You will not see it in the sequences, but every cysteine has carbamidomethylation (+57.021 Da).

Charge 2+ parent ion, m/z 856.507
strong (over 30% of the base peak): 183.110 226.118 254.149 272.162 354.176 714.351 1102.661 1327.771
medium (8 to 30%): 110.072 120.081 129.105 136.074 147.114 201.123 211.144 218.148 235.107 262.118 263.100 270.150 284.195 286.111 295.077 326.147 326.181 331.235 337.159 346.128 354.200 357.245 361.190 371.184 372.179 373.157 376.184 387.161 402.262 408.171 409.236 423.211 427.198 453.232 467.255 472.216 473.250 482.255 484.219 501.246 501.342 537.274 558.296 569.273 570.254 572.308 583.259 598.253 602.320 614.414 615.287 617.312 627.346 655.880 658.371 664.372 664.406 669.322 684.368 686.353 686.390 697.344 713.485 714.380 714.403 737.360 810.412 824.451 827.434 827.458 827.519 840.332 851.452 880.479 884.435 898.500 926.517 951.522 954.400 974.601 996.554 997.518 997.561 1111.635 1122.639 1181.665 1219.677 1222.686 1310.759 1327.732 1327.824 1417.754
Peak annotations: {"y1 +K": 147.114, "y2 +A": 218.148, "y3 +L": 331.235, "y5 +VA": 501.342, "y6 +I": 614.414, "y7 +V": 713.485, "y8 +N": 827.519, "y9 +F": 974.601, "y10 +Q": 1102.661, "y12 +PQ": 1327.771, "b2 +LS": 201.123, "b3 +A": 272.162, "b12": 1310.759, "y12-NH3++": 655.880, "b2-H2O": 183.110, "b3-H2O": 254.149, "internal-IVA": 284.195, "internal-PQQ": 354.176, "internal-FNV": 361.190, "internal-PQQF": 501.246, "internal-PQQFN": 615.287, "imm. F": 120.081}
Peptide: LSALPQQFNVIVALAK, confident
Chemical formula: C80H134N20O21
Cleavages seen: 13 of 15
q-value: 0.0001
Taxon: Mus musculus
Observed mass: 1710.999 Da

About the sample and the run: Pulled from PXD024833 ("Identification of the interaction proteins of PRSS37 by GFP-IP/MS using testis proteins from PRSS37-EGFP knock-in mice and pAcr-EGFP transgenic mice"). The sample analysed here came from Mus musculus. The sample: material: testis; genotype: PRSS37-EGFP knock-in heterozygous; extract: anti-GFP immunoprecipitation. The protein sample was treated with trypsin for digestion. Instrument of acquisition: TripleTOF 5600.